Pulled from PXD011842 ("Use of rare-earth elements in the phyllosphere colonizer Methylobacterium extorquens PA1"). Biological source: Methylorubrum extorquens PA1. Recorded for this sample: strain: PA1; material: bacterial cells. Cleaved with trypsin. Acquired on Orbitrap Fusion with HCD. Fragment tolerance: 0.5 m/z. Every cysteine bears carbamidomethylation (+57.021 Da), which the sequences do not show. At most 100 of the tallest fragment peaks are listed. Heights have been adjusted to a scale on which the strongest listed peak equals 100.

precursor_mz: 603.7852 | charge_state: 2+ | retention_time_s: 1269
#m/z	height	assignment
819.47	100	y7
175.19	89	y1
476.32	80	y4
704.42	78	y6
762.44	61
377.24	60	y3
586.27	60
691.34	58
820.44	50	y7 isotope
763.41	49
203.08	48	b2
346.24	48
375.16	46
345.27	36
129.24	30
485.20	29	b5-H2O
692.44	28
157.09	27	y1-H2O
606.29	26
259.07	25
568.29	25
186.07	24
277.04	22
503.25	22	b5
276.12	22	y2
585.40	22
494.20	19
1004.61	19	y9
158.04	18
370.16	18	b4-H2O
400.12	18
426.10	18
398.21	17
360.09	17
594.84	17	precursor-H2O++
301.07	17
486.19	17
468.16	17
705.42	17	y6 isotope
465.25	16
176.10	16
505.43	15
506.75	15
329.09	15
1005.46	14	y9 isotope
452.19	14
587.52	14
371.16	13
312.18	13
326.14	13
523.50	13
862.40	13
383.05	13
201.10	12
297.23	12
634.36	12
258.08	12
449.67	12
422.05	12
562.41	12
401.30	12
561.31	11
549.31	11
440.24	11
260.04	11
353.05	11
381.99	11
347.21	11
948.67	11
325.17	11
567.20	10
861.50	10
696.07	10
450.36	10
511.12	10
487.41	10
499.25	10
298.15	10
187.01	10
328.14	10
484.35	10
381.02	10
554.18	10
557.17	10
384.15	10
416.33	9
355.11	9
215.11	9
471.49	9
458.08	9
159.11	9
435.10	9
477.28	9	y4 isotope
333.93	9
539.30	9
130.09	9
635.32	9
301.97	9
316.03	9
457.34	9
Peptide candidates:
* SDGQDVEVTTR [0.99]
Mods: none; Chemical formula: C47H79N15O22; Calculated monoisotopic mass: 1205.5524 Da; Precursor mass error: +2.8 ppm; Matched intensity: 34%; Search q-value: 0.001; Taxon: Methylorubrum extorquens; Neutral mass: 1205.556 Da; Stretches of unproven order: S1-D2, G3-Q4, V6-E7